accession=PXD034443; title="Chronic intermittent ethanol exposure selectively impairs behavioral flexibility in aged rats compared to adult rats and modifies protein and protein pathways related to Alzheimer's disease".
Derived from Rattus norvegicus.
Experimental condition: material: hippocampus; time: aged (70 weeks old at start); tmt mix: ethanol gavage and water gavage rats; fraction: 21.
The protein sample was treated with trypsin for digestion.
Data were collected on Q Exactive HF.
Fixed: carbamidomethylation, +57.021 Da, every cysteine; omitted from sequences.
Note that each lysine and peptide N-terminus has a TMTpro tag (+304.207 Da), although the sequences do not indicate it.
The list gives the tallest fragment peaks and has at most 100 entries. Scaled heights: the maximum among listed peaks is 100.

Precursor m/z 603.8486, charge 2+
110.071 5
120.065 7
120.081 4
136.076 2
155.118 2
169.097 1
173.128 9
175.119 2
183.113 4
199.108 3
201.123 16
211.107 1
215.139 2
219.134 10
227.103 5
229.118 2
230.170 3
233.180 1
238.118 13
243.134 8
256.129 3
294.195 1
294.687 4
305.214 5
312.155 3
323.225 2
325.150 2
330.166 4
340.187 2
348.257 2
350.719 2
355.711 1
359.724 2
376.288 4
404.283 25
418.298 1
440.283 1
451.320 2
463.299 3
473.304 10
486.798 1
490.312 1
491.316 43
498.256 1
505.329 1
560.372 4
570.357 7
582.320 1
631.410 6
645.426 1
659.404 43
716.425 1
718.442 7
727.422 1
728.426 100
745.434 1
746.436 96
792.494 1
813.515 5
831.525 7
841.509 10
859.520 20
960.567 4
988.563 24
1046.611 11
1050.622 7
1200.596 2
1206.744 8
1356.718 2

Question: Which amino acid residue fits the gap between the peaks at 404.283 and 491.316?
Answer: For a gap of 87.033, the match is serine (S), with residue mass 87.032.

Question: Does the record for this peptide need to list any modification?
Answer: No, nothing to report.

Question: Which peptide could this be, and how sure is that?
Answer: VSPASLEVT
Estimated confidence: 99%

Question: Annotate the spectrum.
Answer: b5-H2O (728.426) | b5 (746.436) | b4 (659.404) | b2 (491.316) | b1 (404.283) | b7 (988.563) | b6 (859.520) | y2-H2O (201.123) | internal SPA-H2O (238.118) | b6-H2O (841.509) | y2 (219.134) | b2-H2O (473.304) | internal LE (243.134) | y1 (120.065) | a5 (718.442) | b3-H2O (570.357) | a6 (831.525) | a4 (631.410) | whole tag (305.214) | y3-H2O (330.166) | a1 (376.288) | a7 (960.567) | a3 (560.372) | internal SPA (256.129) | internal EV (229.118) | internal LE-CO (215.139) | internal EV-H2O (211.107) | internal PA (169.097) | internal PASLE (498.256)

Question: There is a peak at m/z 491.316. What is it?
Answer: Peak at m/z 491.316, assigned b2: the first 2 residues (VS), charge 1+.

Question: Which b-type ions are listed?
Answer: b1, b2, b4, b5, b6 and b7.

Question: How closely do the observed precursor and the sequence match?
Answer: The computed m/z is 603.8487; the error is therefore -0.1 ppm.

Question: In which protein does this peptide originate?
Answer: Synaptotagmin-17 (Syt17, Q62807), residues 466 to 474.